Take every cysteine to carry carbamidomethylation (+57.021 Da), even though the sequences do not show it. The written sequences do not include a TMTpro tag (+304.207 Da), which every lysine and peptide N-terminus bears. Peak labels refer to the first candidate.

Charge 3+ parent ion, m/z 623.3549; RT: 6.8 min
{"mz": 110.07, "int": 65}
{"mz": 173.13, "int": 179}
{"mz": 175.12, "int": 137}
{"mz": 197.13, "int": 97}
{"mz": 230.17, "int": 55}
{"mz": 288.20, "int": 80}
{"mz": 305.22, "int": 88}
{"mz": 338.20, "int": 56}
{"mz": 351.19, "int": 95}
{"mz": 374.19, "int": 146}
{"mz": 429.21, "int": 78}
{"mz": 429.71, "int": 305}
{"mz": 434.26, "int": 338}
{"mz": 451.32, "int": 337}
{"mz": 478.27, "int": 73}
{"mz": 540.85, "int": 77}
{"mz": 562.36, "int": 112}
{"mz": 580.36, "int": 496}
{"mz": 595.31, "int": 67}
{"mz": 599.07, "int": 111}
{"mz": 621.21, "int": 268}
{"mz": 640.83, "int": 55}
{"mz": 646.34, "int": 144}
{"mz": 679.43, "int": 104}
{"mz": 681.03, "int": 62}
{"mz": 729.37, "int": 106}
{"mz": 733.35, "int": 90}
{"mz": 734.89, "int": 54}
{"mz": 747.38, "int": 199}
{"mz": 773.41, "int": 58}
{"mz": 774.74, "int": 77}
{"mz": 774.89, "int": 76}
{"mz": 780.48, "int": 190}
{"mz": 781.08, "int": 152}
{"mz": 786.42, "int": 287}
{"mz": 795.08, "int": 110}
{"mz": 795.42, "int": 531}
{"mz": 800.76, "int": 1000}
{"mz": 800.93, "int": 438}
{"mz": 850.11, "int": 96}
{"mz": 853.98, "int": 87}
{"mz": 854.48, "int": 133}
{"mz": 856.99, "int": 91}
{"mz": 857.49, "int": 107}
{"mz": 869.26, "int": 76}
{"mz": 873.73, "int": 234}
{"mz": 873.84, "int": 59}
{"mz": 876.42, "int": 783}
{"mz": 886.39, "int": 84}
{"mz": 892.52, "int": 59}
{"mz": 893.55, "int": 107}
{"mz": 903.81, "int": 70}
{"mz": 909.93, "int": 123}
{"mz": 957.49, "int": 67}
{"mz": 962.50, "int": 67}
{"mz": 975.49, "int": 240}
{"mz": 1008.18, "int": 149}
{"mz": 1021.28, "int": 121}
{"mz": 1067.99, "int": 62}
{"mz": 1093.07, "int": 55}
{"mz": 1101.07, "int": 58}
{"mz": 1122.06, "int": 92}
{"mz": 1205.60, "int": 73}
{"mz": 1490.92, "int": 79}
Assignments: 451.32 = y1+ | 580.36 = y2+ | 679.43 = y3+ | 780.48 = y4+ | 893.55 = y5+ | 434.26 = b1+ | 646.34 = b3+ | 747.38 = b4+ | 876.42 = b5+ | 975.49 = b6+ | 562.36 = y2-H2O+ | 729.37 = b4-H2O+ | 957.49 = b6-H2O+
Candidate sequences:
* EPDTEVITVEK, 99%
Mods: only the fixed ones; Chemical formula: C70[13C]14H140N14[15N]4O28; Share of listed intensity explained: 32%; Protein: Bcl-2-like protein 13 (BCL2L13, Q9BXK5); Position in protein: 359-369; Protein's organism: Homo sapiens; Order not fixed by the main ion series: P2-D3

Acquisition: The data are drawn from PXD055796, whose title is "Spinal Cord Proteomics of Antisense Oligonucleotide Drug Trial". Sample from Homo sapiens. Recorded for this sample: run type: fraction series; material: spinal cord tissue; extract: high-pH reversed-phase peptide fraction; fraction: 49. Protein cleavage by trypsin. Mass spectrometer Orbitrap Astral, fragmentation HCD.